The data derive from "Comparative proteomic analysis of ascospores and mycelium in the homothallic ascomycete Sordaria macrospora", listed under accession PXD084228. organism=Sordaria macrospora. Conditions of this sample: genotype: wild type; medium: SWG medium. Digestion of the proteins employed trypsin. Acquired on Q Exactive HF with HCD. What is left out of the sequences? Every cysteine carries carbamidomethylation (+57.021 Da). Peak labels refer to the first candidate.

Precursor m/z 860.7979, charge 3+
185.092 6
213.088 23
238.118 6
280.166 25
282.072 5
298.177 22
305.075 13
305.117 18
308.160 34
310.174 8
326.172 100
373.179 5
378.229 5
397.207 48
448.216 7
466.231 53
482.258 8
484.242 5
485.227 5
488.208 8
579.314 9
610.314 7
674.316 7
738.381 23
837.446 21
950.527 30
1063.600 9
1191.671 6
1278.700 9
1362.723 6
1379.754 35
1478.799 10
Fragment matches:
ion	m/z
y2 +YK	310.174
y4 +TA	482.258
y5 +Q	610.314
y6 +Q	738.381
y7 +V	837.446
y8 +L	950.527
y9 +L	1063.600
y10 +Q	1191.671
y11 +S	1278.700
y12 +T	1379.754
y13 +V	1478.799
b2 +(+27.99)-PS	213.088
b3 +L	326.172
b4 +A	397.207
b5 +S	484.242
y12-17	1362.723
b3-18	308.160
b5-18	466.231
b6-18	579.314
a2	185.092
a3	298.177
Leading candidate: (+27.99)-PSLASISGPTYVTSQLLVQQTAYK
Est. probability: 90%
Mods: formylation on the N-terminus
Calculated monoisotopic mass: 2579.3483 Da
Precursor error: +9.1 ppm
Backbone bonds with an ion: 15 of 23
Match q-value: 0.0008
Source protein: assimilatory sulfite reductase (NADPH) (SMACR_00661, A0A8S8ZWQ2)
Protein's organism: Sordaria macrospora
Precursor neutral mass: 2579.372 Da